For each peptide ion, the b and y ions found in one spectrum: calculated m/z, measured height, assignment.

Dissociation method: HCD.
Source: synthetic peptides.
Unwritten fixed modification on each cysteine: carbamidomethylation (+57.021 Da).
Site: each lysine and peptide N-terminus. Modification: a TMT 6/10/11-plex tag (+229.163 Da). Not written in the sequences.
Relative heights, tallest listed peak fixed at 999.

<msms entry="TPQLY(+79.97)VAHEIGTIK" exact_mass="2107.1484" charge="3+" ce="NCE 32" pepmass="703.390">
<mzs>331.218 376.276 489.360 513.811 549.329 556.329 590.407 598.864 610.307 647.429 669.413 674.829 720.378 731.371 759.881 760.513 776.921 889.556 912.443 1011.511 1026.615 1082.548 1097.652 1219.607</mzs>
<intensities>230 350 150 300 80 60 170 20 480 769 130 999 30 280 120 569 30 290 110 100 90 270 40 20</intensities>
<ion>"b1" "y1" "y2" "y7²⁺" "y8²⁺" "b3" "y3" "y9²⁺" "b8²⁺" "y4" "b4" "b9²⁺" "y10²⁺" "b10²⁺" "b11²⁺" "y5" "y11²⁺" "y6" "b5" "b6" "y7" "b7" "y8" "b8"</ion>
</msms>

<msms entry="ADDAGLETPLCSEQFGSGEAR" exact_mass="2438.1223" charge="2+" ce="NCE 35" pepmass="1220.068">
<mzs>175.119 246.156 301.207 375.199 416.234 432.220 519.252 531.261 576.274 602.298 659.320 723.342 772.404 834.370 851.401 901.446 980.443 1002.494 1067.475 1099.547 1212.631 1227.506 1340.590 1372.662 1437.643 1459.694 1538.690 1588.736 1667.733 1716.795 1780.817 1837.839 1863.863 1908.876</mzs>
<intensities>150 230 150 10 410 40 40 999 120 180 350 100 310 60 200 500 50 370 120 20 90 130 50 40 549 20 250 50 130 30 50 100 10 270</intensities>
<ion>"y1" "y2" "b1" "y3" "b2" "y4" "y5" "b3" "y6" "b4" "b5" "y7" "b6" "y15²⁺" "y8" "b7" "y9" "b8" "y10" "b9" "b10" "y11" "y12" "b11" "y13" "b12" "y14" "b13" "y15" "b14" "y16" "y17" "b15" "y18"</ion>
</msms>

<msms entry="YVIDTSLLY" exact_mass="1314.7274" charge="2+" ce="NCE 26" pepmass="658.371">
<mzs>182.081 295.165 492.302 605.386 720.413 821.461 908.493 1021.577 1134.661</mzs>
<intensities>70 200 30 70 90 70 649 999 90</intensities>
<ion>"y1" "y2" "b2" "b3" "b4" "b5" "b6" "b7" "b8"</ion>
</msms>

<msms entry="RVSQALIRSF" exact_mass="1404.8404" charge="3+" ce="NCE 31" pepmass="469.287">
<mzs>166.086 193.639 253.118 286.690 350.719 386.237 409.219 442.779 499.321 522.303 572.372 635.388 706.425 834.483 884.552</mzs>
<intensities>333 166 250 166 166 416 166 999 500 749 166 583 583 83 166</intensities>
<ion>"y1" "b1²⁺" "y2" "b3²⁺" "b4²⁺" "b5²⁺" "y3" "b6²⁺" "b7²⁺" "y4" "b3" "y5" "y6" "y7" "b6"</ion>
</msms>

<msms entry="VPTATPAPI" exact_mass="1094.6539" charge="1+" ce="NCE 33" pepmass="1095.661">
<mzs>229.155 300.192 329.239 397.245 426.291 498.292 527.339 598.376 699.424 767.430 796.477 867.514</mzs>
<intensities>589 40 999 240 40 70 150 430 869 280 10 300</intensities>
<ion>"y2" "y3" "b1" "y4" "b2" "y5" "b3" "b4" "b5" "y8" "b6" "b7"</ion>
</msms>

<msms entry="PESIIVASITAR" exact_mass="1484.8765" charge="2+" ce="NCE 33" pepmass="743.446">
<mzs>175.119 246.156 347.204 456.266 460.288 472.300 543.298 547.320 618.357 656.382 717.425 769.466 830.509 868.534 939.571 943.594 1026.603 1030.625 1159.668 1240.735</mzs>
<intensities>999 182 101 696 50 434 333 131 212 494 272 646 424 363 293 172 232 454 141 71</intensities>
<ion>"y1" "y2" "y3" "b2" "y4" "y9²⁺" "b3" "y5" "y6" "b4" "y7" "b5" "y8" "b6" "b7" "y9" "b8" "y10" "y11" "b10"</ion>
</msms>

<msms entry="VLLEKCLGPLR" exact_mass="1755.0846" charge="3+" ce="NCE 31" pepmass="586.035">
<mzs>175.119 329.239 385.256 442.277 442.323 521.357 536.829 555.407 601.373 657.915 684.449 686.425 714.434 734.952 791.494</mzs>
<intensities>639 310 40 70 130 170 470 130 490 669 250 999 749 80 669</intensities>
<ion>"y1" "b1" "y3" "y4" "b2" "b5²⁺" "y7²⁺" "b3" "b6²⁺" "b7²⁺" "b4" "b8²⁺" "y10²⁺" "b9²⁺" "b10²⁺"</ion>
</msms>

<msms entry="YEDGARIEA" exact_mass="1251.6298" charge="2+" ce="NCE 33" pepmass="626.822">
<mzs>219.098 332.182 393.234 461.235 517.777 522.276 559.320 582.298 616.341 637.303 694.325 731.368 765.362 860.411</mzs>
<intensities>30 20 110 300 40 140 10 320 999 829 80 120 50 100</intensities>
<ion>"y2" "y3" "b1" "b6²⁺" "b7²⁺" "b2" "y5" "b8²⁺" "y6" "b3" "b4" "y7" "b5" "y8"</ion>
</msms>